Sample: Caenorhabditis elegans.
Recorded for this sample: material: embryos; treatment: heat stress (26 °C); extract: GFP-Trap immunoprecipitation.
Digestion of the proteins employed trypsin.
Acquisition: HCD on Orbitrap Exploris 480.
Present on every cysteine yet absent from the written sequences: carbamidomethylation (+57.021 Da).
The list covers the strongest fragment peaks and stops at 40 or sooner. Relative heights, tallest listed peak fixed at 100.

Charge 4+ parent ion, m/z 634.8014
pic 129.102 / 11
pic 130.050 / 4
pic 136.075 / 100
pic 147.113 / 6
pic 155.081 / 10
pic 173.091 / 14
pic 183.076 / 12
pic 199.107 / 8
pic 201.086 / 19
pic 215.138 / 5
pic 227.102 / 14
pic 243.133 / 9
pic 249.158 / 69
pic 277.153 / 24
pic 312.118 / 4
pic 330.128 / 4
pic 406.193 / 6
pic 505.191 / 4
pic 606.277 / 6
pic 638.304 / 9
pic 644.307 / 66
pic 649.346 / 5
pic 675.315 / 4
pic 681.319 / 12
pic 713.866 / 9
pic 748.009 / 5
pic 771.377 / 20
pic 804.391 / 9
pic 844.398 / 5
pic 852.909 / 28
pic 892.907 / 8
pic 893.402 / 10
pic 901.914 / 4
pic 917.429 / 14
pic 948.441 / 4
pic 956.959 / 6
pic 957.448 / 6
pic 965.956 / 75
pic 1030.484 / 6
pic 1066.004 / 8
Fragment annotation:
147.113 y1 +K
649.346 y10++
713.866 y11++ +E
771.377 y12++ +D
852.909 y13++ +Y
917.429 y14++ +E
965.956 y15++ +P
644.307 y15+++
1030.484 y16++ +E
1066.004 y17++ +A
277.153 b2 +YL
406.193 b3 +E
606.277 b5 +AE
129.102 y1-H2O
844.398 y13-NH3++
956.959 y15-H2O++
957.448 y15-NH3++
249.158 a2
173.091 internal EA-CO
183.076 internal EA-H2O
199.107 internal EP-CO
201.086 internal EA
215.138 internal IT
227.102 internal EP
243.133 internal LE
312.118 internal EAE-H2O
330.128 internal EAE
505.191 internal PEYD
136.075 imm(Y)
Ranking:
#1 YLEAEPEYDEEEHREQITKK, 99%
Formula: C110H166N28O41 | Calculated monoisotopic mass: 2535.1765 Da | Matched intensity: 87% | Backbone bonds with an ion: 10 of 19 | Order not shown by the fragments: Y1-L2, E11-K19